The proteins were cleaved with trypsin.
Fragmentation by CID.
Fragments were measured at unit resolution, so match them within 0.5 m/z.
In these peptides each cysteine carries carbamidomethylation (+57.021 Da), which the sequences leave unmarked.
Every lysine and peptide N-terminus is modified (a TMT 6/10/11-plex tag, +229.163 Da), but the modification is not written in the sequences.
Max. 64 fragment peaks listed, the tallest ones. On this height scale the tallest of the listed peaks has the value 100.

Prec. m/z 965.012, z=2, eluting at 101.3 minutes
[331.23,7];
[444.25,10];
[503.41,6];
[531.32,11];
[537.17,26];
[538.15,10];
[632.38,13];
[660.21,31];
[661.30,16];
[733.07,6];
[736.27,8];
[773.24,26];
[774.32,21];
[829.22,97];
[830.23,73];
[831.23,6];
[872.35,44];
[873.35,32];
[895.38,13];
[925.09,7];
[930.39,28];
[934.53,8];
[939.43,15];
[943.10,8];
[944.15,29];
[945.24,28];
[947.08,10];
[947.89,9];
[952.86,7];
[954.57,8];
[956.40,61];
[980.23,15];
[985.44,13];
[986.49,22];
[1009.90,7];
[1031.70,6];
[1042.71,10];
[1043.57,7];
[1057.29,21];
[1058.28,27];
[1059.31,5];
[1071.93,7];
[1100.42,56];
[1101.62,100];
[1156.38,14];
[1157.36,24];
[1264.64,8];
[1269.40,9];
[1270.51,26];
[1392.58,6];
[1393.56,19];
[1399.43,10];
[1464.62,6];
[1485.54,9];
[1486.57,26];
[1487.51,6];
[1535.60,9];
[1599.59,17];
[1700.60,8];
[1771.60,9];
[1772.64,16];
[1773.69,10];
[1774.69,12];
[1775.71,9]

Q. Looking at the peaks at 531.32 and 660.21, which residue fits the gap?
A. The spacing comes out at 128.89. That corresponds to glutamate (E), residue mass 129.04.

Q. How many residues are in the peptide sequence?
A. Residue count: 15.

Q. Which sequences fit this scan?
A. TLSELVLDYEAAYGR
Assignment confidence: 99%

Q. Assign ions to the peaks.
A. b1 (331.23); b2 (444.25); b3 (531.32); y5 (537.17); y5 isotope (538.15); b4 (660.21); b4 isotope (661.30); b5 (773.24); y7 (829.22); b6 (872.35); y8 (944.15); b7 (985.44); y9 (1057.29); b8 (1100.42); y10 (1156.38); y11 (1269.40); b10 (1392.58); y13 (1485.54)